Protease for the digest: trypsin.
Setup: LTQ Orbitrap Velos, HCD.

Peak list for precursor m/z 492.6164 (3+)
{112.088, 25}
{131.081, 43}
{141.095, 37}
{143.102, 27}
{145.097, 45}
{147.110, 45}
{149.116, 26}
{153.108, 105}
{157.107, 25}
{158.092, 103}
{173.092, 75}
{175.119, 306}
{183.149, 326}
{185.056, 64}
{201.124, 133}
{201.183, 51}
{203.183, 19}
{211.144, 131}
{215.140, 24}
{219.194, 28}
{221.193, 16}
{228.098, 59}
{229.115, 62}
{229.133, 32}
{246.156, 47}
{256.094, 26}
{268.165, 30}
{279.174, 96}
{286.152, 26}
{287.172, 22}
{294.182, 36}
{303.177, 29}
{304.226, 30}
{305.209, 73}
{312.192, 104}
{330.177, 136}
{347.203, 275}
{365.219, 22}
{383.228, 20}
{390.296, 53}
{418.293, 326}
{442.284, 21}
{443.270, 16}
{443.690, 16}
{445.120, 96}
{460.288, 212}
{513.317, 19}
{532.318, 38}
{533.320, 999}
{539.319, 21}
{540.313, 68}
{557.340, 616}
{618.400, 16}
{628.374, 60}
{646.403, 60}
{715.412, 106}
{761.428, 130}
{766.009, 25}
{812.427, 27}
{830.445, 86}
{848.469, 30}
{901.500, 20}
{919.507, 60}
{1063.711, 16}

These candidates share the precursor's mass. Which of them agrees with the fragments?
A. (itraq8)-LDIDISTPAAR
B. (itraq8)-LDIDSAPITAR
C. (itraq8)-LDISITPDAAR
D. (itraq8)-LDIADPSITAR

Select B ((itraq8)-LDIDSAPITAR). The b and y ion matches total 8 for A, 15 for B, 6 for C and 8 for D.

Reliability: 0.99
Peak annotations:
ion	m/z
imm R-NH3	112.088
TA-CO internal	145.097
y1-H2O	157.107
y1-NH3	158.092
TA internal	173.092
y1	175.119
PI-CO internal	183.149
DI-CO internal	201.124
PI internal	211.144
IT internal	215.140
DI internal	229.115
y2-NH3	229.133
y2	246.156
y5 2+	279.174
PIT-H2O internal	294.182
intact tag	305.209
PIT internal	312.192
y3-NH3	330.177
y3	347.203
APIT internal	383.228
a1	390.296
b1	418.293
y4-H2O	442.284
y4-NH3	443.270
y4	460.288
b2	533.320
y5-H2O	539.319
y5-NH3	540.313
y5	557.340
a3	618.400
y6	628.374
b3	646.403
y7	715.412
b4	761.428
y8-H2O	812.427
y8	830.445
b5	848.469
b6-H2O	901.500
b6	919.507